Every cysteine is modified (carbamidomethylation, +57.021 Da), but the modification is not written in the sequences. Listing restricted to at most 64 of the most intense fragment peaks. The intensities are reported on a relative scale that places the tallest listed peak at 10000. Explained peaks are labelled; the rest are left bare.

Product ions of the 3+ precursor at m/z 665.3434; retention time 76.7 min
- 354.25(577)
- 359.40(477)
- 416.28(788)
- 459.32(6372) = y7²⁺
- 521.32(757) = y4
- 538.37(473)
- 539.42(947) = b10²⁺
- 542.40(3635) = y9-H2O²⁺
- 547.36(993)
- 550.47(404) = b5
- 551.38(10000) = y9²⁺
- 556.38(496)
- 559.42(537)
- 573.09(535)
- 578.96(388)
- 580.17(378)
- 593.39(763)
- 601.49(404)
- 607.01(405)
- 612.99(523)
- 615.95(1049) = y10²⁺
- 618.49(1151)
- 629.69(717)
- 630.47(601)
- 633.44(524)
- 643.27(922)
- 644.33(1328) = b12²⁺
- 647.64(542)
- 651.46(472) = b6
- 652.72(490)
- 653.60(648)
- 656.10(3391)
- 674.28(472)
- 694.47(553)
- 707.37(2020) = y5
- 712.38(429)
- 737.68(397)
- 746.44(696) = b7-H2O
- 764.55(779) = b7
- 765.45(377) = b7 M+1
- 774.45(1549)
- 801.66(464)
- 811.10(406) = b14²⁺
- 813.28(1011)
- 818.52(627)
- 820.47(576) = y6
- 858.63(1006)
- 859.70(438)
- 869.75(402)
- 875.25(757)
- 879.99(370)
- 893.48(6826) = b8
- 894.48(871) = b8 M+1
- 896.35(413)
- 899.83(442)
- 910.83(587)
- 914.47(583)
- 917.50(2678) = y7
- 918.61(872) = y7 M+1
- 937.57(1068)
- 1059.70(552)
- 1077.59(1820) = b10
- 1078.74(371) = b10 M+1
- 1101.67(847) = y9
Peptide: VVHDVTIEPSPIWM[Oxidation]QAR
Chance of being right: 0.99
Measured neutral mass: 1993.008 Da | Residues the ladder does not order: V1-V5, P9-S10, Q15-R17

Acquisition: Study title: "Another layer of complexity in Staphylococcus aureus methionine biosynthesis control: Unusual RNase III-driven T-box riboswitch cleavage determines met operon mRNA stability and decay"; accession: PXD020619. The sample originates from Staphylococcus aureus subsp. aureus str. Newman. The sample: strain: Newman; material: cells; medium: chemically defined medium without methionine; treatment: methionine addition after methionine deprivation; dose: 10 mM methionine; time: 60 min after methionine addition; method: Orbitrap Elite, label-free. Protease used: trypsin. How were the ions fragmented? By CID. Fragments were measured at unit resolution, so match them within 0.5 m/z.